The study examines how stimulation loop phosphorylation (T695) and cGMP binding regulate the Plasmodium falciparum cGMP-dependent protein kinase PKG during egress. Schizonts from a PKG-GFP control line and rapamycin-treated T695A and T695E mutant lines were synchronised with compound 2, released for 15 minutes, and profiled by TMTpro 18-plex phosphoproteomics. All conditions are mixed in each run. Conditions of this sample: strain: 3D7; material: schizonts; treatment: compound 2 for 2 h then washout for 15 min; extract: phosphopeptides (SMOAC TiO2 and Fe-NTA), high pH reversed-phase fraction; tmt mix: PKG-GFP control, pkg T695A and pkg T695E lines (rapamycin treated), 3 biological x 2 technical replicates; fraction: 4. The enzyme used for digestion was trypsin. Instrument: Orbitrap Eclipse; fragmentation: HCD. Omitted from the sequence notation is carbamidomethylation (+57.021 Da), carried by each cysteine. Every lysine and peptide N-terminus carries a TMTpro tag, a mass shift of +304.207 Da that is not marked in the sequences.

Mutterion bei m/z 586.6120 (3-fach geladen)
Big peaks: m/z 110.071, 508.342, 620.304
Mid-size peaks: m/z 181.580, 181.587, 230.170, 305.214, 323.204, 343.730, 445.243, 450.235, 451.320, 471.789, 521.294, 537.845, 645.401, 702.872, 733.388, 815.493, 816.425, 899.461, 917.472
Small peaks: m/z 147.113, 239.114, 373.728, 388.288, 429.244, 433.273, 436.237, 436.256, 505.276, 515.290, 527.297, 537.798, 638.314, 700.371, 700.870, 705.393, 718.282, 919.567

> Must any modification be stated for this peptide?
Yes, the following: phosphorylation on S2 and phosphorylation on T5.

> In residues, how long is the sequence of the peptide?
It contains 9 residues.

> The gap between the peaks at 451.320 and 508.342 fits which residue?
Gap: 57.022 | Match: glycine (G) | Residue mass: 57.021

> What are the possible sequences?
1. MS[Phospho]DLT[Phospho]THGK [fairly high, 95%]

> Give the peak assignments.
  110.071 imm. H
  239.114 int TH
  305.214 whole tag
  323.204 y3++
  373.728 y4++
  436.256 b1+
  451.320 y1+
  471.789 y6-H3PO4++
  505.276 b2-H3PO4+
  508.342 y2+
  620.304 b3-H3PO4+
  645.401 y3+
  718.282 b3+
  733.388 b4-H3PO4+